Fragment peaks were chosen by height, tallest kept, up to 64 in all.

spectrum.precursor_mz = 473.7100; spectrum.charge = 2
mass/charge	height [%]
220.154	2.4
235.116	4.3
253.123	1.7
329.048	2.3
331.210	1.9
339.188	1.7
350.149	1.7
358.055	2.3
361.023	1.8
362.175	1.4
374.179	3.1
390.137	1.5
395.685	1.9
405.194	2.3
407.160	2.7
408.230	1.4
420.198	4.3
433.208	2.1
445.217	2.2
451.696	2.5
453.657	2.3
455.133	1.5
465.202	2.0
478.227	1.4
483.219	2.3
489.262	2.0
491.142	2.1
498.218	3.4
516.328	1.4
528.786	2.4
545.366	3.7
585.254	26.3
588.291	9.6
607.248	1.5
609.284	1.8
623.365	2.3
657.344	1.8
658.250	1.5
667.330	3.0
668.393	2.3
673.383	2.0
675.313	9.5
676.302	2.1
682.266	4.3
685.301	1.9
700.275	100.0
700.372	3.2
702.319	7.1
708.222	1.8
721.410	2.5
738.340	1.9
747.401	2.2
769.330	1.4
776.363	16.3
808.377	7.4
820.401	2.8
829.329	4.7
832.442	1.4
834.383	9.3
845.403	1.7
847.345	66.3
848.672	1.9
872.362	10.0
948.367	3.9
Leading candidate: VFDSC[Carbamidomethyl]YR
Est. probability: 99%
Precursor mass error: +4.2 ppm; Observed mass: 945.405 Da
Explained peaks: 362.175 [b3]; 465.202 [p-NH3++]; 498.218 [y3]; 585.254 [y4]; 682.266 [y5-H2O]; 700.275 [y5]; 829.329 [y6-H2O]; 847.345 [y6]

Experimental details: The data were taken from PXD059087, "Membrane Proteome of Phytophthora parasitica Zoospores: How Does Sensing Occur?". The sample analysed here came from Phytophthora nicotianae. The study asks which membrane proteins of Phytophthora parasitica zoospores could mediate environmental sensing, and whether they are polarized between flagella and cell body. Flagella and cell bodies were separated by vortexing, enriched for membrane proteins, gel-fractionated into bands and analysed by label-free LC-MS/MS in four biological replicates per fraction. Flagella and cell bodies separated, membrane proteins enriched (Mem-PER kit), SDS-PAGE gel bands trypsin-digested, C18 desalted; nanoElute C18 Aurora column, timsTOF Pro, positive DDA-PASEF, PEAKS label-free quantification. Sample details: material: zoospore flagella membrane fraction; time: zoospore stage; medium: V8 liquid medium, then 2% water agar for 7 days, zoospores released in water; extract: membrane-enriched (Mem-PER), SDS-PAGE gel band in-gel tryptic digest. Digested with trypsin. The spectra were recorded on timsTOF Pro.